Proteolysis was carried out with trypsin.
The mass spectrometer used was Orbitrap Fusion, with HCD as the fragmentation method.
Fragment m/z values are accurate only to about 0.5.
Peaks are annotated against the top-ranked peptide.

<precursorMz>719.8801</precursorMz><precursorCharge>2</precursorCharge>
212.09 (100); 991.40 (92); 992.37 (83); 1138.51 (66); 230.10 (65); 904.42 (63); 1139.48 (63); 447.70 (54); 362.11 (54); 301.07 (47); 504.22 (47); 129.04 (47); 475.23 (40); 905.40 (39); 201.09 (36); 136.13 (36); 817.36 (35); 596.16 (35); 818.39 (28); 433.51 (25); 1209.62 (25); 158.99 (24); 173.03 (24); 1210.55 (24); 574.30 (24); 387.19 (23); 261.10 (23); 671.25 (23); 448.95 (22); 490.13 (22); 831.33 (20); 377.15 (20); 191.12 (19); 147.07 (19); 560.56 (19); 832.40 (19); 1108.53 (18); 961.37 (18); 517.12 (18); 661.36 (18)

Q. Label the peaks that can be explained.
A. 147.07 (y1 +K), 261.10 (y2 +N), 362.11 (y3 +T), 475.23 (y4 +I), 574.30 (y5 +V), 661.36 (y6 +S), 817.36 (y8 +VG), 904.42 (y9 +S), 991.40 (y10 +S), 1138.51 (y11 +F), 1209.62 (y12 +A), 158.99 (b2 +AS), 230.10 (b3 +A), 301.07 (b4 +A), 129.04 (y1-18), 212.09 (b3-18), 517.12 (b6-18), 905.40 (y9 13C)

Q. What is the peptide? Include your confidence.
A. ASAAFSSVGSVITNK, 99%

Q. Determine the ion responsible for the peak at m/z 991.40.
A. Assignment for m/z 991.40: y10, i.e. the last 10 residues (SSVGSVITNK), charge 1+.